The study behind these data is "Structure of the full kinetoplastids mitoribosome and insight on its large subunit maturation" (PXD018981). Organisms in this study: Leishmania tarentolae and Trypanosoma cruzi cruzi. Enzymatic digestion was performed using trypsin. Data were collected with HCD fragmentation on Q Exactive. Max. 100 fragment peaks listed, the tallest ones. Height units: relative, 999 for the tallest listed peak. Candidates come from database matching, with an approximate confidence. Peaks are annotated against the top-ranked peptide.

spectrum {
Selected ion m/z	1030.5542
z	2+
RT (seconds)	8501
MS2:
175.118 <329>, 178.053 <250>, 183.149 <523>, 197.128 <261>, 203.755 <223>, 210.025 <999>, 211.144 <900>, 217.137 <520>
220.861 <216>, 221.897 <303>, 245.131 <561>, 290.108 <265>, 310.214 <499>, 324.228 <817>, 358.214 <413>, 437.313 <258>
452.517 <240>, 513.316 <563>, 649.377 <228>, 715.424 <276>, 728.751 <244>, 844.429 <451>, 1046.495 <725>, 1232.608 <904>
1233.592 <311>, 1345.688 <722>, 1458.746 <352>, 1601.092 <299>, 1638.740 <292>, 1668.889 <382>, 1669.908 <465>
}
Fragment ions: 175.118 is y(1) +R; 513.316 is y(4) +PQI; 844.429 is y(7) +AEM; 1046.495 is y(9) +SD; 1232.608 is y(11) +SV; 1345.688 is y(12) +L; 1458.746 is y(13) +L; 1668.889 is y(15) +PL; 245.131 is b(2) +ML; 715.424 is b(6); 217.137 is a(2); 183.149 is int. PL-CO; 211.144 is int. PL; 324.228 is int. PLL; 358.214 is int. LFP; 437.313 is int. PLLL
Peptide: MLFPLLLSVSDAEMPQIR (prob. 0.99)
Modifications: none
Formula: C93H154N22O26S2
Precursor error: +4.5 ppm
Matched intensity: 63%
Bonds covered: 9 of 17
Protein: SET domain-containing protein (LtaPh_2111400, A0A640KFW5)
Protein positions: 510-527
Taxon: Leishmania tarentolae
Residues whose order the peaks leave open: M1-L2, P4-L5, S8-V9, S10-D11, A12-M14, P15-I17